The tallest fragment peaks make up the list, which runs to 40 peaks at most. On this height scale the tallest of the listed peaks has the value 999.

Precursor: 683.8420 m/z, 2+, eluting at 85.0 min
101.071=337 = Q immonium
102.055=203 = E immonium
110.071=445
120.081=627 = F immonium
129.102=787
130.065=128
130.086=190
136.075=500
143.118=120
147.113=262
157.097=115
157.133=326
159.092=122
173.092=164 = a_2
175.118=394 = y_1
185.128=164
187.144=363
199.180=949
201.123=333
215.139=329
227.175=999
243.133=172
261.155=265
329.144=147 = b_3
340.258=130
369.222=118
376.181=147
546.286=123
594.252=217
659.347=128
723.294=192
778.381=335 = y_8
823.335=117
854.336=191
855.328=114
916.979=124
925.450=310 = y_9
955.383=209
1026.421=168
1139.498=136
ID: AEQLFSSALCAAR (very likely)
Modified residues: none
Chemical formula: C58H95N17O19S
Calculated monoisotopic mass: 1365.6711 Da
Share of listed intensity explained: 22%
Backbone bonds with an ion: 4 of 12
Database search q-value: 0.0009
Protein: Chronophin (PDXP, Q96GD0)
Residues: 82-94
Measured neutral mass: 1365.669 Da
Order not fixed by the main ion series: A1-Q3, S6-A12

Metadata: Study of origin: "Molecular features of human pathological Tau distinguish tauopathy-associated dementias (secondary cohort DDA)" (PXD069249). Sampled organism(s): Homo sapiens. Sample conditions: material: brain tissue, Brodmann area 39; extract: sarkosyl-insoluble fraction; clinical group: progressive supranuclear palsy. Protein cleavage by trypsin. Note that the data were acquired on Q Exactive HF with HCD fragmentation.